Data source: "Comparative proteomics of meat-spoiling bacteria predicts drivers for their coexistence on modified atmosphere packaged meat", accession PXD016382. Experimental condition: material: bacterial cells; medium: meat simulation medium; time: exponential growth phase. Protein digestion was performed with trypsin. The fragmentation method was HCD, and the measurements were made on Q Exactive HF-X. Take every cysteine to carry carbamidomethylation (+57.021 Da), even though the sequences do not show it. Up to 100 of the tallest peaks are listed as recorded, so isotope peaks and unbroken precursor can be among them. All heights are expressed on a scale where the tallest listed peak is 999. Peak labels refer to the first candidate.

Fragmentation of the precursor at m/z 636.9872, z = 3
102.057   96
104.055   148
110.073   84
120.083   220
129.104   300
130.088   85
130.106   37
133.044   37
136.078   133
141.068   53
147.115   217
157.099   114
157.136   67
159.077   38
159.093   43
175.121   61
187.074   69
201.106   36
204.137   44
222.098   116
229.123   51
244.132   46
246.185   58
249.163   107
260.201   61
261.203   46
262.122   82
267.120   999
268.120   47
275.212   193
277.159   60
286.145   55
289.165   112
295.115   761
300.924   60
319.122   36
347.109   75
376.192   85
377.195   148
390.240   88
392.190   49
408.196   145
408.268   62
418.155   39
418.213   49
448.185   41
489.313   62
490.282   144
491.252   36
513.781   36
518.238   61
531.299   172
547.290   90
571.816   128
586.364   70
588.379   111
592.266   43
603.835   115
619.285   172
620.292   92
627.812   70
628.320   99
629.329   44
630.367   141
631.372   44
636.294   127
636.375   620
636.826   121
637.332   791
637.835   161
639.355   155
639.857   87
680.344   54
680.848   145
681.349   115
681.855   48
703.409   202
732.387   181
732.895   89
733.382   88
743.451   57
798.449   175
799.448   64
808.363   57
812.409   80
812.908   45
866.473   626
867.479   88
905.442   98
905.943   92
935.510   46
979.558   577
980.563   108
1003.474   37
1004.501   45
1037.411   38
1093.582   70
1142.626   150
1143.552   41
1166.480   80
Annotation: {"102.057": "Imm-E", "110.073": "Imm-H", "129.104": "a2", "130.088": "y1-NH3", "130.106": "a2 isotope", "133.044": "Imm-C(cam)", "147.115": "y1", "157.099": "b2", "159.093": "Imm-W", "246.185": "y2", "286.145": "b3", "347.109": "int(GEC)", "547.290": "y11^2", "586.364": "y6", "603.835": "y12^2", "639.355": "y13^2", "639.857": "y13^2 isotope", "732.387": "y14^2", "732.895": "y14^2 isotope", "798.449": "y8", "799.448": "y8 isotope", "812.409": "y15^2", "812.908": "y15^2 isotope", "905.442": "y17^2", "905.943": "y17^2 isotope", "935.510": "y9", "1093.582": "y11"}
Assignment: VGECWAISAHPN[Deamidated]GPSVVK
How sure: 98%
Modified residues: deamidation on N12
Monoisotopic mass: 1907.9200 Da
Precursor mass error: +10.4 ppm
Matched intensity: 21%
Cleavages seen: 12 of 17
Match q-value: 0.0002
From protein: Mannose-6-phosphate isomerase (manA, A0AAW9JL77)
Location: 34-51
Organism: Carnobacterium maltaromaticum
Neutral mass: 1907.940 Da
Residues the ladder does not order: S8-A9, P11-N12, G13-V16